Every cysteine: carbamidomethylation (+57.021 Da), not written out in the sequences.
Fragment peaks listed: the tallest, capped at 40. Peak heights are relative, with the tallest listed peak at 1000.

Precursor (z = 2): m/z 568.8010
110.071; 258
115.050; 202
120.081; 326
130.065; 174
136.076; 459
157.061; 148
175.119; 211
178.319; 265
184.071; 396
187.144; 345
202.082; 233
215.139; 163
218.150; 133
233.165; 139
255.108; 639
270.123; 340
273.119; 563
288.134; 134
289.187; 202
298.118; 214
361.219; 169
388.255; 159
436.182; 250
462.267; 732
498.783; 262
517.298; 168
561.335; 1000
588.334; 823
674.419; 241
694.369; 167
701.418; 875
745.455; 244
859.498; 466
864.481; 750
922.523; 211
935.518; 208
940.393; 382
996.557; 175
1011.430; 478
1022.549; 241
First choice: [+43.0058]-ASAYIAEVAAK
How sure: 90%
Other contenders: none in contention
Molecular formula: C50H81N13O17; Error: +0.1 ppm; Explained intensity: 47%; Backbone bonds with an ion: 9 of 10; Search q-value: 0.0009; Observed mass: 1135.587 Da; Stretches of unproven order: A10-K11
Interpreted peaks:
ion	m/z
b1	115.050
Y immonium	136.076
b2-H2O	184.071
b2	202.082
y2	218.150
b3-H2O	255.108
b3	273.119
y3	289.187
y4	388.255
b4	436.182
y5	517.298
y6	588.334
y7	701.418
y8	864.481
y9	935.518
y10	1022.549

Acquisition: Conditions of this sample: organism: Homo sapiens; method: Orbitrap Fusion Lumos, trypsin digest, EThcD. Digestion enzyme: trypsin. Peptide fragmentation: HCD.